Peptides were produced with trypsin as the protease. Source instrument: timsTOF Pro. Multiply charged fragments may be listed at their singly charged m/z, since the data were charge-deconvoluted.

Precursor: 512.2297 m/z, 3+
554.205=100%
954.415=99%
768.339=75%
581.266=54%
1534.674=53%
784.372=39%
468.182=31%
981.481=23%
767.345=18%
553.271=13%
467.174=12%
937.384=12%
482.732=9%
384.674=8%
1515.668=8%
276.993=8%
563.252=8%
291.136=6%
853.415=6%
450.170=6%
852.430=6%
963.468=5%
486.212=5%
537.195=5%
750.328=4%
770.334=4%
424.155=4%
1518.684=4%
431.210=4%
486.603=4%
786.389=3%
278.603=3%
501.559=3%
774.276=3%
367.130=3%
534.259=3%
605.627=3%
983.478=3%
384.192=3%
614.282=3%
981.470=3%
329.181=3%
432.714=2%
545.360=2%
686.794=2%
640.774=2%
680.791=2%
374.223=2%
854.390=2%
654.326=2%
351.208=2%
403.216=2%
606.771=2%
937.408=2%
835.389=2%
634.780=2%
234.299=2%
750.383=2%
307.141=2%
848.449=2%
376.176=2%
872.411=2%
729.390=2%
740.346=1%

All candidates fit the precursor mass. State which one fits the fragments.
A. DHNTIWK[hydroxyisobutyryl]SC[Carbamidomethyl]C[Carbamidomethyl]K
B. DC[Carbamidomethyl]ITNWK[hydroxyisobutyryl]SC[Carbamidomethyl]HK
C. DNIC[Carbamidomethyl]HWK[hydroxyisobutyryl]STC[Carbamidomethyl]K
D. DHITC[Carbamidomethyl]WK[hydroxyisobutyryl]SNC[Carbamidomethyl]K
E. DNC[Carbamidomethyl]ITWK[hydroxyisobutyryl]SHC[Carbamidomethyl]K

DHNTIWK[hydroxyisobutyryl]SC[Carbamidomethyl]C[Carbamidomethyl]K (A). Matched b and y ions by option: 13 for A, 0 for B, 1 for C, 1 for D and 1 for E.

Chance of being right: 90%
Peaks accounted for: 307.14 y2 +C[Carbamidomethyl]K | 467.17 y3 +C[Carbamidomethyl] | 554.21 y4 +S | 768.34 y5 +K[hydroxyisobutyryl] | 384.67 y5(2+) | 954.42 y6 +W | 534.26 y7(2+) +I | 367.13 b3 +DHN | 468.18 b4 +T | 581.27 b5 +I | 291.14 b5(2+) | 767.35 b6 +W | 981.48 b7 +K[hydroxyisobutyryl] | 937.38 y6-NH3 | 450.17 b4-H2O | 563.25 b5-H2O | 750.33 b6-NH3 | 963.47 b7-H2O | 482.73 b7-NH3(2+) | 553.27 a5 | 1534.67 parent | 329.18 internal-NTI